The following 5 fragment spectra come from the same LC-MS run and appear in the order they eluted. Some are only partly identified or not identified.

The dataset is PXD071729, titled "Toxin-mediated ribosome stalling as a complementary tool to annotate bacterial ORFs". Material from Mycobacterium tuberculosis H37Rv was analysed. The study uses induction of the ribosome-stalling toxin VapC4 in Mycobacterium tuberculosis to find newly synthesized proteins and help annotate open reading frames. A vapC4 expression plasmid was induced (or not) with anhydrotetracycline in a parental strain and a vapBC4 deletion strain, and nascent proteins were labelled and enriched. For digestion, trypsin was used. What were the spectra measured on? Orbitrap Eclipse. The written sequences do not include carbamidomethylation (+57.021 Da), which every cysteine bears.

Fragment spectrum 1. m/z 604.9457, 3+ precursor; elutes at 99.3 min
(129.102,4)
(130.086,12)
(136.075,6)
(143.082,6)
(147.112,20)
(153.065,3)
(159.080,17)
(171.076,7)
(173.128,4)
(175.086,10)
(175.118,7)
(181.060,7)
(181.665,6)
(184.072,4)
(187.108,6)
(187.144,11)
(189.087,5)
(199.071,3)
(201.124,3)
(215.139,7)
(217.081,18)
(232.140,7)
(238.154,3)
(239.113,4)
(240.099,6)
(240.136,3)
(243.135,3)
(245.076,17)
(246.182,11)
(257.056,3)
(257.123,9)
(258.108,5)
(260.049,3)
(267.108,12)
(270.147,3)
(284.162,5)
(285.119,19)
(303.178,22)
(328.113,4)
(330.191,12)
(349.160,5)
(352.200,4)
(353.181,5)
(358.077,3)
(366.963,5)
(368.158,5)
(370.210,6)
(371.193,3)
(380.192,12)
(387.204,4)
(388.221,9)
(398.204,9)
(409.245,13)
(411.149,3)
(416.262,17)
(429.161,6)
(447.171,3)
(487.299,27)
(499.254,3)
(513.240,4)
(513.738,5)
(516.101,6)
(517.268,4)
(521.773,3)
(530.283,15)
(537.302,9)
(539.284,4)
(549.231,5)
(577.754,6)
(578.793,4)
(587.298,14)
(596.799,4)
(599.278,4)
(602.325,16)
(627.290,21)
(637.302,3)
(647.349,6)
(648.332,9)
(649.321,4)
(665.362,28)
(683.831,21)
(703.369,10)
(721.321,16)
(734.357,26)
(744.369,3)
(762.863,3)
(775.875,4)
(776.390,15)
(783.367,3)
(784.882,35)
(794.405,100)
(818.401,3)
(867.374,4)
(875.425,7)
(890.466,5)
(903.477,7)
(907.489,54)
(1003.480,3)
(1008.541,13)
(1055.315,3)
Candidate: DETTIVEGAGDTDAIAGR + a sodium ion in place of a proton (+21.982 Da) (site open) (good)
Taxon: Mycobacterium tuberculosis
Interpreted peaks:
m/z 175.12: y1
m/z 217.08: a2
m/z 232.14: y2
m/z 245.08: b2
m/z 303.18: y3
m/z 328.11: b3-H2O
m/z 371.19: int DAIA
m/z 416.26: y4
m/z 429.16: b4-H2O
m/z 447.17: b4
m/z 487.30: y5
m/z 577.75: y12++
m/z 602.33: y6
m/z 627.29: y13++
m/z 683.83: y14++
m/z 703.37: y7
m/z 734.36: y15++
m/z 775.88: y16-H2O++
m/z 784.88: y16++
m/z 818.40: y8
m/z 867.37: b8
m/z 875.43: y9
m/z 1003.48: y11

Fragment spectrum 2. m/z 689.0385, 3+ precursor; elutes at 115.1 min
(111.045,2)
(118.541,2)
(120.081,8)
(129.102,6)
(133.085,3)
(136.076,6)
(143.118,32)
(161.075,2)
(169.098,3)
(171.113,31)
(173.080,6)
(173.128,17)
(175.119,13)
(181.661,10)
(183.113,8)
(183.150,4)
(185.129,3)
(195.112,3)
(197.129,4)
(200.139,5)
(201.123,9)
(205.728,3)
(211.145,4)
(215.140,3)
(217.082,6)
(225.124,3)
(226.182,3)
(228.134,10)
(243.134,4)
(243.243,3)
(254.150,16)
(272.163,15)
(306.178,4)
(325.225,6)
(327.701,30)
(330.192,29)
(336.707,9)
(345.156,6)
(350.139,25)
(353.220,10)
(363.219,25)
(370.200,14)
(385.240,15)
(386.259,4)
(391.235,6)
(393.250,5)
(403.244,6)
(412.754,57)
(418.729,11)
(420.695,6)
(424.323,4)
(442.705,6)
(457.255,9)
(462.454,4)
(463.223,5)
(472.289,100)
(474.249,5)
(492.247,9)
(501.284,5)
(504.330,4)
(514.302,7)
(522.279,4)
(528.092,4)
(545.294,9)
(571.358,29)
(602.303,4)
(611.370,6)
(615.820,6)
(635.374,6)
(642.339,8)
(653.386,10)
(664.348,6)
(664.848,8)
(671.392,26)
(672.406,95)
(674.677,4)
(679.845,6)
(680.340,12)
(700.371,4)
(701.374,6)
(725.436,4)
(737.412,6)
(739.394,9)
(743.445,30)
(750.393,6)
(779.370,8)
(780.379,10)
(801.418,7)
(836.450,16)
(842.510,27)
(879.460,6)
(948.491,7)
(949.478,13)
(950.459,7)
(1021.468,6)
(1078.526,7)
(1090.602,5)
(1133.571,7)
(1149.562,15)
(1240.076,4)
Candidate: GISSPPVVPPPAEPPPAMPAR as its M+1 isotope (firm)
Mods: none
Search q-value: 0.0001
Taxon: Mycobacterium tuberculosis
Interpreted peaks:
m/z 143.12: a2
m/z 171.11: b2
m/z 175.12: y1
m/z 370.20: y7++
m/z 418.73: y8++
m/z 474.25: y4
m/z 545.29: y5
m/z 615.82: y12++
m/z 642.34: y6
m/z 664.35: y13++
m/z 664.85: y13++ 13C
m/z 737.41: b8
m/z 739.39: y7
m/z 836.45: y8
m/z 1133.57: y11

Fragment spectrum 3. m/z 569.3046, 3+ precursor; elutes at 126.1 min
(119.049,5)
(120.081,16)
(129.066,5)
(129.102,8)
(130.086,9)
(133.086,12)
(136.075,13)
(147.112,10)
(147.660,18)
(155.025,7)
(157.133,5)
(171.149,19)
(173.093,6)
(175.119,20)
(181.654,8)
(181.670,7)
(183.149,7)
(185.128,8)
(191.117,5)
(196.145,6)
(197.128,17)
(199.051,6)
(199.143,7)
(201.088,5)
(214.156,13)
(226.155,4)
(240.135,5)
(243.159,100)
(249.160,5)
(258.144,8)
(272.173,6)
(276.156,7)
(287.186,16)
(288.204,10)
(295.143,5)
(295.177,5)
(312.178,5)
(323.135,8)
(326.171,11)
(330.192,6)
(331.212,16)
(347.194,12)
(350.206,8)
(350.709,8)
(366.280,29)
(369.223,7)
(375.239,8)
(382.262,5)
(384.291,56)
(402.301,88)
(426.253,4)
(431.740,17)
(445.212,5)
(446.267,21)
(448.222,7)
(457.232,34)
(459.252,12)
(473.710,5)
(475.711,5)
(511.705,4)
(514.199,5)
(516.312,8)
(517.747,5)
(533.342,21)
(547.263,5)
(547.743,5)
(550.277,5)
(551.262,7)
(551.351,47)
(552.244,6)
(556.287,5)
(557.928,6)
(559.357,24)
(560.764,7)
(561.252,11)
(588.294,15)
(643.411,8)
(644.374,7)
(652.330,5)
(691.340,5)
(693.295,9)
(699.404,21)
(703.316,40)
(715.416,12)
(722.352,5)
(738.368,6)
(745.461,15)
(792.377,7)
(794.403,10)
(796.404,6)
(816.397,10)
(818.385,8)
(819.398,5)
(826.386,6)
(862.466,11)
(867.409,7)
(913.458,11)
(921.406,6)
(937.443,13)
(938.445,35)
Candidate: ISVM[+15.9949]GGEQAASVLATVR as its M+1 isotope (fair)
Interpreted peaks:
m/z 175.12: y1
m/z 375.24: y3
m/z 446.27: y4
m/z 559.36: y5
m/z 745.46: y7
m/z 796.40: y16++
m/z 818.39: b8

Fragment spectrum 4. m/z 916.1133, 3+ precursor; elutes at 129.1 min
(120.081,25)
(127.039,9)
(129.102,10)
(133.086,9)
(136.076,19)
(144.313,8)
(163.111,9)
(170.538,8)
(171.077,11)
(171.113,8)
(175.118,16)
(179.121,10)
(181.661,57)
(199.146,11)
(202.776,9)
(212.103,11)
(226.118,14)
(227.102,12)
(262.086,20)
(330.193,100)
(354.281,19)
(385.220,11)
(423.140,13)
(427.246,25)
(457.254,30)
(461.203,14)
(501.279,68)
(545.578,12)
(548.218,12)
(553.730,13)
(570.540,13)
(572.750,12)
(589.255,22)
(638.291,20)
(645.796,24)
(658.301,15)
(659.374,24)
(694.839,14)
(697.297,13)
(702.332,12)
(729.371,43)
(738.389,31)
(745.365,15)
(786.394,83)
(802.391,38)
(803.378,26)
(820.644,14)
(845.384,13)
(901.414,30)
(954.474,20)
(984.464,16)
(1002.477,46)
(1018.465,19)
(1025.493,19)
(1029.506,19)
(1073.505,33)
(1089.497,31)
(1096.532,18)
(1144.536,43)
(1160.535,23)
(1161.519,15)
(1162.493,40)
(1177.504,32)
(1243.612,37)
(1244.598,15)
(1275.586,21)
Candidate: N[+0.9840]MITGAAQM[+15.9949]DGAILVVAATDGPMPQTR (good)
Mods: deamidation on N1 and oxidation on M9
Taxon: Mycobacterium tuberculosis
Interpreted peaks:
m/z 175.12: y1
m/z 461.20: b4
m/z 501.28: y4
m/z 589.26: b6
m/z 729.37: y6
m/z 786.39: y7
m/z 901.41: y8
m/z 984.46: y9-H2O
m/z 1002.48: y9
m/z 1073.51: y10
m/z 1144.54: y11
m/z 1243.61: y12

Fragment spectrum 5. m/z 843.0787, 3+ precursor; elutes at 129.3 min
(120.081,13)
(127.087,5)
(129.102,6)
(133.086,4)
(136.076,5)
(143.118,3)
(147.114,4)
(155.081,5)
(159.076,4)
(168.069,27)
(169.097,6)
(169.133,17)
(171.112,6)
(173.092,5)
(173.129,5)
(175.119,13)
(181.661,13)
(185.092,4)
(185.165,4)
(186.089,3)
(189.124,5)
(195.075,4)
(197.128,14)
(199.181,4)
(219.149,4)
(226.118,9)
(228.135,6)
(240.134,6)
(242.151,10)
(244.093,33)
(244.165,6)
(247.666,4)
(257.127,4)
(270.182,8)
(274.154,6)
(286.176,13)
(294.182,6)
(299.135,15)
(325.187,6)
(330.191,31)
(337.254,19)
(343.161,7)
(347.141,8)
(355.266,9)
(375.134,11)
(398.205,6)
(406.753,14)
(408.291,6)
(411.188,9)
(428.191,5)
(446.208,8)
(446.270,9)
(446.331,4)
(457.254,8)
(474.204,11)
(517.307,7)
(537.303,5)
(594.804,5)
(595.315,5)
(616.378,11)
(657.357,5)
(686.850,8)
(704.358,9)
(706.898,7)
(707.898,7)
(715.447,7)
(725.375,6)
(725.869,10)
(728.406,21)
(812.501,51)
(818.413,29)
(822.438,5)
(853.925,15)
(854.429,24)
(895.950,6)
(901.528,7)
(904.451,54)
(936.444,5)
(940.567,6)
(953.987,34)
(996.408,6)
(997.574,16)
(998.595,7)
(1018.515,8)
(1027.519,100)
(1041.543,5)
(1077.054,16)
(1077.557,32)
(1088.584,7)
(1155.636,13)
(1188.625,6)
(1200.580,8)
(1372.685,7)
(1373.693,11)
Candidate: GADMVFVTAGEGGGTGTGGAPVVASIAR, carrying a sodium ion in place of a proton (+21.982 Da) at an undetermined site (good)
Taxon: Mycobacterium tuberculosis
Interpreted peaks:
m/z 120.08: F immonium
m/z 143.12: int VA-CO
m/z 155.08: int TA-H2O
m/z 159.08: int GT
m/z 169.10: int AP
m/z 169.13: int PV-CO
m/z 171.11: int VA
m/z 173.09: int TA
m/z 175.12: y1
m/z 186.09: int GGA
m/z 197.13: int PV
m/z 226.12: int GAP
m/z 244.09: b3
m/z 270.18: int VVA
m/z 325.19: int GAPV
m/z 347.14: a4
m/z 375.13: b4
m/z 406.75: y8++
m/z 446.21: a5
m/z 446.27: y4
m/z 474.20: b5
m/z 517.31: y5
m/z 616.38: y6
m/z 657.36: y15++
m/z 715.45: y7
m/z 812.50: y8
m/z 818.41: y19++
m/z 853.93: y20++
m/z 854.43: y20++ 13C
m/z 904.45: y21++
m/z 940.57: y10
m/z 953.99: y22++
m/z 997.57: y11
m/z 1018.52: y23-H2O++
m/z 1027.52: y23++
m/z 1077.05: y24++
m/z 1077.56: y24++ 13C
m/z 1155.64: y13